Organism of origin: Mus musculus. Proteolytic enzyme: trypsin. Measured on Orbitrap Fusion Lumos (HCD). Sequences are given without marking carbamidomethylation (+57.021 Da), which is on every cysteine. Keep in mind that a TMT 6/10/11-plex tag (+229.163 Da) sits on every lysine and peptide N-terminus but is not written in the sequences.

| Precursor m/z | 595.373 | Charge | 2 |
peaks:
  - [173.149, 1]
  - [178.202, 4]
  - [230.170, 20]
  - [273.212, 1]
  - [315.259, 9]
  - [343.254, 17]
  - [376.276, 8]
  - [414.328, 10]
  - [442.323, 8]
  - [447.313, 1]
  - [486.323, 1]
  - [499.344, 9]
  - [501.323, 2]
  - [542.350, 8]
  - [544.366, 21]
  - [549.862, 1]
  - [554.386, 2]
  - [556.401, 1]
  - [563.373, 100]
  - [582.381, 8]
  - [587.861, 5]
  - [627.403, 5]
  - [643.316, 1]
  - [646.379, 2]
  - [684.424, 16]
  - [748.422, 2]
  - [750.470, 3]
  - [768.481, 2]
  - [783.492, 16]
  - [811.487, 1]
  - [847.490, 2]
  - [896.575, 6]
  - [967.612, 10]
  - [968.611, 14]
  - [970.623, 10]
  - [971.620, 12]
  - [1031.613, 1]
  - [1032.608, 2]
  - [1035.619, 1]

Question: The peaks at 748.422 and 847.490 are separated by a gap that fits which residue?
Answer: They sit 99.068 apart, and that matches valine (V) (residue mass 99.068).

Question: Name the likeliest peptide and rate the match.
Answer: LVGM[Oxidation]PAK - 99%

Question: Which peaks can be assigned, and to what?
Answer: intact tag (230.170); a1 (315.259); b1 (343.254); y1 (376.276); a2 (414.328); b2 (442.323); y2 (447.313); b3 (499.344); y3 (544.366); p-CH4SO²⁺ (563.373); b4-CH4SO (582.381); y4-CH4SO (627.403); b4 (646.379); y5-CH4SO (684.424); y5 (748.422); b6-CH4SO (750.470); y6-CH4SO (783.492); y6 (847.490)

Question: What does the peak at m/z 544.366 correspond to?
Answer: m/z 544.366 is labelled y3, which refers to the last 3 residues (PAK), charge 1+.